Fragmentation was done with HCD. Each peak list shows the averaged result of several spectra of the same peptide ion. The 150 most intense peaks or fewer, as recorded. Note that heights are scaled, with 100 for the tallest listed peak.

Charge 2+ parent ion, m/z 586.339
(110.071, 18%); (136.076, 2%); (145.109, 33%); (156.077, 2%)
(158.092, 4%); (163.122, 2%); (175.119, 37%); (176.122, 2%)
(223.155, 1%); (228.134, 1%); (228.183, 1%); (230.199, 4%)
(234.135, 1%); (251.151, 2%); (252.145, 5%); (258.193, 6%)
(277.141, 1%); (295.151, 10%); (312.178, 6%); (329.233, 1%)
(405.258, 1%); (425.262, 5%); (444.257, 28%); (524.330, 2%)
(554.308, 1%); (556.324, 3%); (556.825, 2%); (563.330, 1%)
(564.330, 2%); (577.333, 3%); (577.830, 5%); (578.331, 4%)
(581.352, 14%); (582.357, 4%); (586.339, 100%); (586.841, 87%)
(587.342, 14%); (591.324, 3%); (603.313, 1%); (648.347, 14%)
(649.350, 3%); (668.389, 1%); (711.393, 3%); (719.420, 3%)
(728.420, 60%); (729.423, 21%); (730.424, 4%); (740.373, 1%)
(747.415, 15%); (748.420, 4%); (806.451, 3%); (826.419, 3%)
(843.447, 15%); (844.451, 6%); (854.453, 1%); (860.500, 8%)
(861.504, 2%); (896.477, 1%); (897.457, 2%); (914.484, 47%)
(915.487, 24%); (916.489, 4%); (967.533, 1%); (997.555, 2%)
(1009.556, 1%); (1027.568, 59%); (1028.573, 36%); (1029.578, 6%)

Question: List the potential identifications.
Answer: [iTRAQ4plex]-LADFGVLHR
Assignment confidence: secure, 99%
Alternative assignments: -

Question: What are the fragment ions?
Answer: 175.119 = y(1), 312.178 = y(2), 425.262 = y(3), 524.330 = y(4), 581.352 = y(5), 728.420 = y(6), 843.447 = y(7), 914.484 = y(8), 258.193 = b(1), 329.233 = b(2), 444.257 = b(3), 591.324 = b(4), 648.347 = b(5), 747.415 = b(6), 860.500 = b(7), 997.555 = b(8), 158.092 = y(1)-NH3, 295.151 = y(2)-NH3, 564.330 = y(5)-NH3, 711.393 = y(6)-NH3, 826.419 = y(7)-NH3, 896.477 = y(8)-H2O, 897.457 = y(8)-NH3, 230.199 = a(1), 563.330 = a(4), 719.420 = a(6), 577.333 = p-H2O²⁺, 577.830 = p-NH3²⁺, 586.339 = p²⁺, 223.155 = int(LH-CO), 251.151 = int(LH), 110.071 = imm H, 145.109 = cleaved tag, 176.122 = y(1) 13C, 578.331 = p-NH3²⁺ 13C, 582.357 = y(5) 13C, 586.841 = p²⁺ 13C, 587.342 = p²⁺ 13C2, 649.350 = b(5) 13C, 729.423 = y(6) 13C, 730.424 = y(6) 13C2, 748.420 = b(6) 13C, 844.451 = y(7) 13C, 861.504 = b(7) 13C, 915.487 = y(8) 13C, 916.489 = y(8) 13C2